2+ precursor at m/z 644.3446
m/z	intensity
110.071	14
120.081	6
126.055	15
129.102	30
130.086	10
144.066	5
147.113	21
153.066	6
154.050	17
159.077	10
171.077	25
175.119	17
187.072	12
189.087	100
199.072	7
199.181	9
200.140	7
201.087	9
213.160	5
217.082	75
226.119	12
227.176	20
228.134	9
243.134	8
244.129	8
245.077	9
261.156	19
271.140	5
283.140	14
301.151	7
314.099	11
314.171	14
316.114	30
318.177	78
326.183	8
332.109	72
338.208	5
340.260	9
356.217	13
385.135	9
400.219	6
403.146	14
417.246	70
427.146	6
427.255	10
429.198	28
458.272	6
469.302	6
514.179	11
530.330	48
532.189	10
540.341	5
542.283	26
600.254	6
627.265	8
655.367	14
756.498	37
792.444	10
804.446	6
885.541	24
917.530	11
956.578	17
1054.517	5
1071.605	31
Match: SEDAELLLVGNK (prob. 0.99)
Modifications: none | Molecular formula: C55H94N14O21 | Calculated monoisotopic mass: 1286.6718 Da | Error: +2.2 ppm | Organism: Homo sapiens | Precursor neutral mass: 1286.675 Da
Peak labels:
110.071	14	?
120.081	6	?
126.055	15	?
129.102	30	y1-H2O
130.086	10	y1-NH3
144.066	5	?
147.113	21	y1
153.066	6	?
154.050	17	?
159.077	10	internal DA-CO
171.077	25	?
175.119	17	?
187.072	12	internal DA
189.087	100	a2
199.072	7	b2-H2O
199.181	9	internal LL-CO
200.140	7	?
201.087	9	internal AE
213.160	5	internal LV
217.082	75	b2
226.119	12	?
227.176	20	internal LL
228.134	9	?
243.134	8	internal EL
244.129	8	y2-NH3
245.077	9	internal ED
261.156	19	y2
271.140	5	internal VGN
283.140	14	?
301.151	7	y3-NH3
314.099	11	b3-H2O
314.171	14	internal AEL
316.114	30	internal EDA
318.177	78	y3
326.183	8	?
332.109	72	b3
338.208	5	internal ELL-H2O
340.260	9	internal LLL
356.217	13	internal ELL
385.135	9	b4-H2O
400.219	6	y4-NH3
403.146	14	b4
417.246	70	y4
427.146	6	?
427.255	10	internal AELL
429.198	28	internal DAEL
458.272	6	?
469.302	6	internal ELLL
514.179	11	b5-H2O
530.330	48	y5
532.189	10	b5
540.341	5	?
542.283	26	?
600.254	6	?
627.265	8	b6-H2O
655.367	14	?
756.498	37	y7
792.444	10	?
804.446	6	?
885.541	24	y8
917.530	11	?
956.578	17	y9
1054.517	5	?
1071.605	31	y10

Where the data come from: Sample source (organism): Homo sapiens. Sample details: clinical group: histologically normal; time: fetal; material: placenta; extract: basic reversed-phase peptide fractionation; method: basic reversed-phase fractionation, LTQ Orbitrap Elite; fraction: 20. The fragmentation method was HCD.